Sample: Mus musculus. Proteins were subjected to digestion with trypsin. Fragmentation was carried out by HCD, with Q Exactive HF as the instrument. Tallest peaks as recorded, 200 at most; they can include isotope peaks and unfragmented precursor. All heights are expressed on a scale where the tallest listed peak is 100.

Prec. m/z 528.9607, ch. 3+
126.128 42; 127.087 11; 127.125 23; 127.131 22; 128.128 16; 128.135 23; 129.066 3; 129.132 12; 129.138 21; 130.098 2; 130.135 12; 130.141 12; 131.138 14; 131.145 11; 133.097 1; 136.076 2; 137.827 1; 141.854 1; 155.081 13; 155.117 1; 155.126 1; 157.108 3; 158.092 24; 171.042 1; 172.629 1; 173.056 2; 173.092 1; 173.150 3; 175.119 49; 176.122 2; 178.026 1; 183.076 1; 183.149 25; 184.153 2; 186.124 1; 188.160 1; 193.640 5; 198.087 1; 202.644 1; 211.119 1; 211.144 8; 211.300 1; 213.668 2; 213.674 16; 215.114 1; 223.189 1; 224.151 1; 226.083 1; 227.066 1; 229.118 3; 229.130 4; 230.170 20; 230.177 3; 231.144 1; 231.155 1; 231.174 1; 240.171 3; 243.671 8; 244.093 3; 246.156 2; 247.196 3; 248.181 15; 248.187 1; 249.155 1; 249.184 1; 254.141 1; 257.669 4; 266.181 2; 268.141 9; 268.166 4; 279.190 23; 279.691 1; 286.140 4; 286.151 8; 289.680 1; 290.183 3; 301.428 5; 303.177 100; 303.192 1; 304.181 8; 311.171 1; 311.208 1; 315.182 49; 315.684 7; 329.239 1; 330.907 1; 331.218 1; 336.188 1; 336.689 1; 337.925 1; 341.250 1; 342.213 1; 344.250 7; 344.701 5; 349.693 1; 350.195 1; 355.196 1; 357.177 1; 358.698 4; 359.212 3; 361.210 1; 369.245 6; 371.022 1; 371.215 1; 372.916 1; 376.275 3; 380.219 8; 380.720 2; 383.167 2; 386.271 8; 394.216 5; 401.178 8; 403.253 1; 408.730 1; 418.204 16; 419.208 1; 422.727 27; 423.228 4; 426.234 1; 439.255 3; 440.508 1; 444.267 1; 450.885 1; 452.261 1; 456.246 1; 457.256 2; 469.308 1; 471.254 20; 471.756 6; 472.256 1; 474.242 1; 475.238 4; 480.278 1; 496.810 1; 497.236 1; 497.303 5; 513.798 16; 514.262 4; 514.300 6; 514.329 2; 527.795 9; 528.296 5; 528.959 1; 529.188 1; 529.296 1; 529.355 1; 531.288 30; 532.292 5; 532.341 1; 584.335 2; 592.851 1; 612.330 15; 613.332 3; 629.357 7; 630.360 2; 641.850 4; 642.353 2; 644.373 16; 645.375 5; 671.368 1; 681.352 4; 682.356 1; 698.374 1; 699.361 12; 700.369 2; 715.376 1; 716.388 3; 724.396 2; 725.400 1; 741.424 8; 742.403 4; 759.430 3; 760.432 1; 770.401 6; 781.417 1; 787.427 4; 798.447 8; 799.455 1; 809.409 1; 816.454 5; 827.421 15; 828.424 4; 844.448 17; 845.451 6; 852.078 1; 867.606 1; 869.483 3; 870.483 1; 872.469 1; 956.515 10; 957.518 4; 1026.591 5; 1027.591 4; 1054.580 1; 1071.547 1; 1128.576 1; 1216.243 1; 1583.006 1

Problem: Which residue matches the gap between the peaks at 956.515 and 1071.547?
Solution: Difference 115.032, in line with aspartate (D) (residue mass 115.027).

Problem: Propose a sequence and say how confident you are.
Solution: [+229.1629]-RQDSAGPILDGAR (prob. 99%)

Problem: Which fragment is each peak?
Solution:
- reporter ion, 126.128
- int GP-CO, 127.087
- reporter ion, 127.125
- reporter ion, 127.131
- reporter ion, 128.128
- reporter ion, 128.135
- int AG, 129.066
- reporter ion, 129.132
- reporter ion, 129.138
- reporter ion, 130.135
- reporter ion, 130.141
- reporter ion, 131.138
- reporter ion, 131.145
- int GP, 155.081
- y1-H2O+, 157.108
- y1-NH3+, 158.092
- int DG, 173.056
- y1+, 175.119
- y1+ iso1, 176.122
- int PI-CO, 183.149
- int PI-CO iso1, 184.153
- b1++, 193.640
- int PI, 211.144
- int LD, 229.118
- y2-NH3+, 229.130
- whole tag, 230.170
- int QD, 244.093
- y2+, 246.156
- b2-NH3++, 249.155
- b2++, 257.669
- int GPI, 268.166
- int LDG, 286.140
- y3-NH3+, 286.151
- y3+, 303.177
- y3+ iso1, 304.181
- b3++, 315.182
- b3++ iso1, 315.684
- b4-H2O++, 349.693
- int LDGA, 357.177
- b4++, 358.698
- y7++, 371.215
- b1+, 386.271
- b5++, 394.216
- y4-NH3+, 401.178
- y4+, 418.204
- y4+ iso1, 419.208
- b6++, 422.727
- b6++ iso1, 423.228
- int PILD, 439.255
- b7++, 471.254
- b7++ iso1, 471.756
- b7++ iso2, 472.256
- b2-NH3+, 497.303
- y5-NH3+, 514.262
- b2+, 514.329
- precursor+++, 528.959
- precursor+++ iso1, 529.296
- y5+, 531.288
- y5+ iso1, 532.292
- b9++, 584.335
- b3-NH3+, 612.330
- b3-NH3+ iso1, 613.332
- b3+, 629.357
- b3+ iso1, 630.360
- b10++, 641.850
- b10++ iso1, 642.353
- y6+, 644.373
- y6+ iso1, 645.375
- b4-H2O+, 698.374
- b4-NH3+, 699.361
- b4-NH3+ iso1, 700.369
- b4+, 716.388
- y7-NH3+, 724.396
- y7-NH3+ iso1, 725.400
- y7+, 741.424
- a5+, 759.430
- a5+ iso1, 760.432
- b5-NH3+, 770.401
- y8-NH3+, 781.417
- b5+, 787.427
- y8+, 798.447
- y8+ iso1, 799.455
- a6+, 816.454
- b6-NH3+, 827.421
- b6-NH3+ iso1, 828.424
- b6+, 844.448
- b6+ iso1, 845.451
- y9+, 869.483
- y9+ iso1, 870.483
- y10+, 956.515
- y10+ iso1, 957.518
- a8+, 1026.591
- a8+ iso1, 1027.591
- b8+, 1054.580
- y11+, 1071.547

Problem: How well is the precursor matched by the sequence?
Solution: Calc. m/z 528.9600, error +1.3 ppm.

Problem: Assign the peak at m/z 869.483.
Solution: The signal at m/z 869.483 is annotated y9+: the last 9 residues (AGPILDGAR), charge 1+.